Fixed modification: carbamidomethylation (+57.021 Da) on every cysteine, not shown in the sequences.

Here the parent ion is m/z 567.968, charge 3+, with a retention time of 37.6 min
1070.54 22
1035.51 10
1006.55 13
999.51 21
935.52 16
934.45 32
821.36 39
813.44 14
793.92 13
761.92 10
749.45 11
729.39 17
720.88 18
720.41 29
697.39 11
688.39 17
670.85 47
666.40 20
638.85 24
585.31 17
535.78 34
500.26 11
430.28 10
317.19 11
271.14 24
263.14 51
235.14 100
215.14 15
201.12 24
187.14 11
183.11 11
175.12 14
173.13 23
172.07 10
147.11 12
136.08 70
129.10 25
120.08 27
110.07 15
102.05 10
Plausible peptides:
1. VYVGNVAWM[Oxidation]HVLAAR 0.99
Mods: oxidation on M9; Formula: C78H120N22O19S; Calculated mass: 1700.8821 Da; Protein match: 3 beta-hydroxysteroid dehydrogenase type 7 (HSD3B7, Q9H2F3); Location: 229-243
Interpreted peaks:
1070.54 22 [y9]
1035.51 10 [unassigned]
1006.55 13 [y9-CH4SO]
999.51 21 [y8]
935.52 16 [y8-CH4SO]
934.45 32 [unassigned]
821.36 39 [unassigned]
813.44 14 [y7]
793.92 13 [unassigned]
761.92 10 [unassigned]
749.45 11 [unassigned]
729.39 17 [unassigned]
720.88 18 [unassigned]
720.41 29 [unassigned]
697.39 11 [unassigned]
688.39 17 [unassigned]
670.85 47 [y12++]
666.40 20 [y6]
638.85 24 [y12-CH4SO++]
585.31 17 [y10++]
535.78 34 [y9++]
500.26 11 [y8++]
430.28 10 [y4]
317.19 11 [y3]
271.14 24 [VGN internal]
263.14 51 [b2]
235.14 100 [a2]
215.14 15 [unassigned]
201.12 24 [unassigned]
187.14 11 [unassigned]
183.11 11 [unassigned]
175.12 14 [y1]
173.13 23 [unassigned]
172.07 10 [GN internal]
147.11 12 [unassigned]
136.08 70 [imm Y]
129.10 25 [unassigned]
120.08 27 [unassigned]
110.07 15 [imm H]
102.05 10 [unassigned]

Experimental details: The sample under study is from Homo sapiens. Protease: trypsin. The experiment used HCD for fragmentation.